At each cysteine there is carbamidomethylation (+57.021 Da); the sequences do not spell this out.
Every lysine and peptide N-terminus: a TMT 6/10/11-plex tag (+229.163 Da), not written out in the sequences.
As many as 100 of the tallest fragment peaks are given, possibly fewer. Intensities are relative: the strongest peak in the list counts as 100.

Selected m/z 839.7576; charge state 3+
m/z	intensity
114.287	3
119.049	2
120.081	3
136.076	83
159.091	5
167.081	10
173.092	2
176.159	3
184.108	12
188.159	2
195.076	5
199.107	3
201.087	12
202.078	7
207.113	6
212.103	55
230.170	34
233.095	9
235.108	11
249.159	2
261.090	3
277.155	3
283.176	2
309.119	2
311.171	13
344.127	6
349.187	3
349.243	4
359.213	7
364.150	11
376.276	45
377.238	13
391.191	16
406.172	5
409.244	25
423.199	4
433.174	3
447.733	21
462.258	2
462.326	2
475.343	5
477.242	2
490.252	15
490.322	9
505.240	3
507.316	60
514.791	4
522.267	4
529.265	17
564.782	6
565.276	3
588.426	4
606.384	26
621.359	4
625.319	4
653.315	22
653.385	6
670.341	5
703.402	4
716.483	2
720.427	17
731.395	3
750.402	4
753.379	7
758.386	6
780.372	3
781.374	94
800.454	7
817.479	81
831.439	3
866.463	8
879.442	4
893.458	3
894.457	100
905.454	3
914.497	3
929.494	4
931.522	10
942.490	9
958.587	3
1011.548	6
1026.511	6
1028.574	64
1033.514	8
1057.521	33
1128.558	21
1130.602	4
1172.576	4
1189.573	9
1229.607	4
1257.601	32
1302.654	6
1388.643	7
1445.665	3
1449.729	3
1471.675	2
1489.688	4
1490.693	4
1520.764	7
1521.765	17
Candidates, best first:
  EMYQIYAEMTPNPNVMK (confident)
PTMs: only the fixed ones; Chemical formula: C106[13C]8H179N23[15N]2O32S3; Monoisotopic mass: 2516.2519 Da; Precursor neutral mass: 2516.251 Da
Labelled peaks: {"y1": 376.276, "y2": 507.316, "y3": 606.384, "y4": 720.427, "y5": 817.479, "y5^2": 409.244, "y6": 931.522, "y7": 1028.574, "y7^2": 514.791, "b1": 359.213, "b2": 490.252, "b3": 653.315, "b4": 781.374, "b5": 894.457, "b6": 1057.521, "b7": 1128.558, "b8": 1257.601, "b9": 1388.643, "b10": 1489.688, "y4-NH3": 703.402, "y5-NH3": 800.454, "y6-NH3": 914.497, "y7-NH3": 1011.548, "b10-H2O": 1471.675, "a2": 462.258, "a3": 625.319, "a4": 753.379, "a5": 866.463, "a8": 1229.607, "AE-CO internal": 173.092, "PN-CO internal": 184.108, "TP internal": 199.107, "AE internal": 201.087, "YA-CO internal": 207.113, "PN internal": 212.103, "MT internal": 233.095, "YA internal": 235.108, "IY-CO internal": 249.159, "EM internal": 261.090, "IY internal": 277.155, "PNV internal": 311.171, "YAE internal": 364.150, "PNPN internal": 423.199, "AEMT internal": 433.174, "PNPNV internal": 522.267, "immonium Y": 136.076, "tag ion": 230.170, "b10 M+1": 1490.693}

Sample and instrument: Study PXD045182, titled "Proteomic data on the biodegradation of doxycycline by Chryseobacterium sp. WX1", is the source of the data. organism=Chryseobacterium sp. P567. Conditions of this sample: strain: WX1; material: cells; time: 24 h; medium: doxycycline degradation medium. Digestion enzyme: trypsin. Fragmentation: HCD; instrument: Orbitrap Exploris 480.